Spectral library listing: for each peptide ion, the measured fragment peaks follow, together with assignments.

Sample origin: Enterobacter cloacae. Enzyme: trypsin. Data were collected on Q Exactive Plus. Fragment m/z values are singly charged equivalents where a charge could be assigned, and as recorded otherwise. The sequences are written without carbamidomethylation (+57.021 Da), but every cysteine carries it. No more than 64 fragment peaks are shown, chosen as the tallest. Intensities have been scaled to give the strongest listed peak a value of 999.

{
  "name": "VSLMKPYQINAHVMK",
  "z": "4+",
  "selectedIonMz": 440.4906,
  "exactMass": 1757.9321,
  "peak_mz": [129.103,130.050,130.087,136.076,147.044,147.113,148.061,159.113,169.134,173.129,175.120,181.097,187.108,187.144,201.124,213.088,217.138,233.129,237.135,260.143,261.124,278.154,292.131,308.173,323.147,377.223,389.182,422.216,436.232,462.241,462.753,514.281,517.280,518.320,535.303,537.290,571.309,585.318,648.327,682.340,699.361,710.338,720.374,805.385,809.454,812.448,824.410,848.435,916.542,923.479,940.507,1031.569,1103.565,1103.574,1142.602,1159.628,1183.601,1200.622,1202.640,1283.652,1311.703,1327.712,1328.723,1459.762],
  "rel": [961,72,122,736,117,172,135,254,133,999,116,101,140,47,214,55,87,228,70,200,118,236,49,66,113,95,204,170,58,67,52,198,69,83,77,67,84,201,53,51,496,62,91,68,132,285,153,117,146,243,165,567,78,59,615,824,299,758,69,71,50,55,268,125],
  "annotation": ["y1-H2O","","y1-NH3","immonium Y","","y1","","a2","","internal-SL-CO","","","b2","","internal-SL","","","","internal-HV","y2-H2O","y2-NH3","y2","internal-YQ","internal-AHV","internal-NAH","y3","internal-PYQ","internal-NAHV","parent-NH3++++","y8-NH3++","","y4","internal-KPYQ","","","","","y5","","y6-NH3","y6","","","","","y7","","","","y8-NH3","y8","","y9","","","","y10-NH3","y10","","","y11-NH3","","y11","y12"]
}
Match confidence: confident, 99%

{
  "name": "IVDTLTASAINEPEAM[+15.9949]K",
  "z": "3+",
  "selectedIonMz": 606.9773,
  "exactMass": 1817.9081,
  "peak_mz": [127.087,129.103,130.086,136.076,147.113,157.134,167.056,175.119,185.129,185.165,187.144,201.124,213.160,215.140,225.043,228.136,233.166,239.095,242.151,244.094,248.071,270.144,277.119,294.182,298.141,299.064,312.155,361.154,365.187,402.248,429.232,437.180,439.162,491.194,517.278,527.284,537.270,551.297,564.290,591.280,624.303,638.322,642.331,646.325,650.259,720.333,723.857,737.389,738.387,747.369,761.371,770.375,781.370,834.366,835.384,850.475,851.470,854.911,907.395,909.527,947.464,964.554,1054.466,1167.569],
  "rel": [163,477,103,551,222,210,101,601,123,443,101,252,216,139,225,184,140,344,143,150,547,323,108,127,173,158,127,296,205,177,146,112,126,138,181,501,143,140,115,999,367,144,174,157,120,156,243,297,497,293,136,343,536,437,132,178,570,292,278,213,136,375,549,117],
  "annotation": ["","y1-H2O","y1-NH3","","y1","","","","","a2","","","b2","","","","","","","","","","y2-NH3","","internal-PEA","","","","y3","","b4","","","","","y5-CH4SO","","","","y5","","","","","","y6","","","","","","y7-CH4SO","","y7","y7 iso1","","","","","","y8","","",""]
}
Match confidence: confident, 99%

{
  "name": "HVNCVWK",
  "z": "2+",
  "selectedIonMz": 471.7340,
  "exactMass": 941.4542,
  "peak_mz": [70.066,72.082,74.061,84.045,84.082,86.097,89.072,101.072,102.056,110.072,120.081,127.087,129.103,130.087,131.082,136.076,138.066,147.113,157.133,159.077,159.092,166.051,171.149,175.119,183.077,185.129,199.144,200.103,209.140,212.103,219.116,237.135,240.171,256.166,275.082,283.140,316.164,333.194,363.188,374.149,420.198,455.227,483.213,511.208,519.259,572.305,582.283,590.277,610.278,629.325,661.315,677.319,679.308,681.301,695.327,697.321,706.334,742.409,746.369,758.369,805.401,845.437,852.463,944.440],
  "rel": [363,769,291,304,498,789,286,114,130,999,90,118,928,288,215,94,65,428,78,115,445,78,563,321,251,66,163,561,438,94,68,275,87,107,66,83,94,303,71,159,76,73,68,248,206,79,136,232,289,355,74,104,117,65,80,156,267,578,600,400,189,64,72,119],
  "annotation": ["","immonium V","","","immonium K-NH3","","","","","immonium H","","","y1-H2O","y1-NH3","","","","y1","","","immonium W","","","","","","","","a2","","","b2","","","","","y2-NH3","y2","","internal-VNC","","","a4","b4","","","a5","","b5","","","","","","","","y5","","","","y6","","",""]
}
Match confidence: confident, 99%

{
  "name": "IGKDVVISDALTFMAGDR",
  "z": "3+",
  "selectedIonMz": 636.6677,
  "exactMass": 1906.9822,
  "peak_mz": [136.076,142.123,147.113,159.113,175.119,187.108,187.145,197.129,201.124,215.140,217.083,221.129,240.098,257.162,258.109,274.103,278.154,280.149,285.156,288.204,347.168,355.126,368.194,384.226,418.206,426.163,467.260,513.306,538.300,549.246,590.299,612.375,627.372,629.372,696.314,703.384,725.460,744.396,785.432,786.432,797.362,816.474,847.476,858.483,873.490,874.492,885.483,909.505,910.445,927.516,985.551,986.562,990.523,998.554,1071.568,1085.618,1118.564,1165.533,1183.538,1317.657,1433.691,1544.730,1691.810,1791.837],
  "rel": [67,89,89,220,299,163,179,86,106,123,97,104,69,185,71,64,99,59,150,176,173,138,59,70,387,67,99,124,102,645,94,302,73,88,763,136,161,124,66,112,999,70,59,82,167,222,119,83,222,229,96,368,89,309,70,90,212,59,96,108,166,173,82,68],
  "annotation": ["","","","","y1","","internal-LT-CO","internal-LT-H2O","internal-IS","internal-LT","","","","","","internal-SDA","","","","","y3","","","","y4","","","b5","","y5","","b6","","","y6","","b7","","","","y7","","","","","","","b9-H2O","y8","b9","","","","b10","","","","y11-H2O","y11","","","","",""]
}
Match confidence: confident, 99%